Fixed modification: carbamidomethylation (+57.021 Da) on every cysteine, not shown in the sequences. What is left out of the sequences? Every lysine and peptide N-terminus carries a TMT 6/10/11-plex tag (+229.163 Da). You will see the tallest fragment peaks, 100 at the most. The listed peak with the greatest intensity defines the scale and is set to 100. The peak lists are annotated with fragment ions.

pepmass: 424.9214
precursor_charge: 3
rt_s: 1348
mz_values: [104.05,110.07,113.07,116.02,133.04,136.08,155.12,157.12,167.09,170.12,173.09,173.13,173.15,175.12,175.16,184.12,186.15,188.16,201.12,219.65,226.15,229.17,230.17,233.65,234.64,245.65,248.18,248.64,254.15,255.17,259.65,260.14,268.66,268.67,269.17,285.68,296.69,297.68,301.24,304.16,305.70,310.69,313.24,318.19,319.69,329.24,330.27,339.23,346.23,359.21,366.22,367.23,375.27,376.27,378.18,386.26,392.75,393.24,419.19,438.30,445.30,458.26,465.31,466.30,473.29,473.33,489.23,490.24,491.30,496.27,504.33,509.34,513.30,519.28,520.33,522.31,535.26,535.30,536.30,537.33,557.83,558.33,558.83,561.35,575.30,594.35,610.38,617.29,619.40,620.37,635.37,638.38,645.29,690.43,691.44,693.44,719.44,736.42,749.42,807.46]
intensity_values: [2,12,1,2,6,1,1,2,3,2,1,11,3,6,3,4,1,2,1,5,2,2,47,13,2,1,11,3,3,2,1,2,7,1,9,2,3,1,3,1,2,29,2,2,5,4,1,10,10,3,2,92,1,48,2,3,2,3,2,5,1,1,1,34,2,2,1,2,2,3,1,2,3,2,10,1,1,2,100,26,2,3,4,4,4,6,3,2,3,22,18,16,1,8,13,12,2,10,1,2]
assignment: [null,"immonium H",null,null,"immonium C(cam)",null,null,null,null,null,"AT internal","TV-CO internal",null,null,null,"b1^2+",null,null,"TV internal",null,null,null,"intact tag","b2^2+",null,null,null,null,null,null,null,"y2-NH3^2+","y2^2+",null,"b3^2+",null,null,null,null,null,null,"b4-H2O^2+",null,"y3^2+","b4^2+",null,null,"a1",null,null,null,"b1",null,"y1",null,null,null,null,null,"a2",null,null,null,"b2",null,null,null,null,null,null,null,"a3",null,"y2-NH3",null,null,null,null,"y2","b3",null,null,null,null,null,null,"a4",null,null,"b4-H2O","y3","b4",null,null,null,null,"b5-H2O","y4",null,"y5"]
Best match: HVATVCK - 99%
Modified residues: only the fixed ones; Precursor mass error: -0.2 ppm; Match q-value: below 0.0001; Protein: EGF domain-specific O-linked N-acetylglucosamine transferase (EOGT, A0ABI7W5S2); Species: Felis catus; Measured neutral mass: 1271.742 Da

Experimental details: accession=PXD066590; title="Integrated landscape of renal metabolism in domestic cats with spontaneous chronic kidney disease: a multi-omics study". The sample is from Felis catus. Sample conditions: material: kidney cortex. Proteins were subjected to digestion with trypsin. The instrument was Orbitrap Fusion Lumos.